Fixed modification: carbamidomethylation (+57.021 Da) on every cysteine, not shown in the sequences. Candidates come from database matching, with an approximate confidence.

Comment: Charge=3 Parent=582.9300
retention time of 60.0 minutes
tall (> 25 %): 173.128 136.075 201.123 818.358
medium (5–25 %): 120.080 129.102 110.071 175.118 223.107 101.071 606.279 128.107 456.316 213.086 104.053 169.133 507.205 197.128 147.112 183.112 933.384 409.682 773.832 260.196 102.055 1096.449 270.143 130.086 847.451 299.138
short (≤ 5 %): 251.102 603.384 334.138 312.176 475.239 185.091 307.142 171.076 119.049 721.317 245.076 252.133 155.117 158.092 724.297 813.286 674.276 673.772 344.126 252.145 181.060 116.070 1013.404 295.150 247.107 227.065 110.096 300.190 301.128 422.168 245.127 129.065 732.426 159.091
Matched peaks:
m/z 175.118: y1
m/z 312.176: y2
m/z 475.239: y3
m/z 606.279: y4
m/z 818.358: y6
m/z 409.682: y6(2+)
m/z 933.384: y7
m/z 1096.449: y8
m/z 673.772: y10(2+)
m/z 724.297: y11(2+)
m/z 773.832: y12(2+)
m/z 201.123: b2
m/z 300.190: b3
m/z 158.092: y1-17
m/z 295.150: y2-17
m/z 183.112: b2-18
m/z 173.128: a2
m/z 185.091: internal DP-28
m/z 213.086: internal DP
m/z 223.107: internal SY-28
m/z 251.102: internal SY
m/z 301.128: internal YH
m/z 344.126: internal PDM
m/z 104.053: imm M
m/z 110.071: imm H
m/z 136.075: imm Y
m/z 674.276: y10(2+) 13C
Assignment: TVVTSYYDPDMYHR
Confidence in the match: 0.99
Other contenders: none
Modified residues: none
Theoretical neutral mass: 1745.7719 Da
Precursor error: -2.1 ppm
Bonds covered: 10 of 13
Source protein: Splicing factor U2AF subunit (bma-uaf-1, A0A0J9Y9I9)
Organism: Brugia malayi
Observed mass: 1745.768 Da

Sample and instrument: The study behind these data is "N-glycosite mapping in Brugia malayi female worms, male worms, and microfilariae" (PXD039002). The sample originates from Brugia malayi. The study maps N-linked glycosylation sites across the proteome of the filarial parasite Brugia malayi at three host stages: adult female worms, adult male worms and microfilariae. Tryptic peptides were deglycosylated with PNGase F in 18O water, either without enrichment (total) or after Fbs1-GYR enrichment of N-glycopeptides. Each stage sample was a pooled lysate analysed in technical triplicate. Experimental condition: material: microfilariae; time: microfilariae; treatment: PNGase F deglycosylation in 18O water; extract: total tryptic peptides (no enrichment). Digested with trypsin. Instrument: Q Exactive, HCD.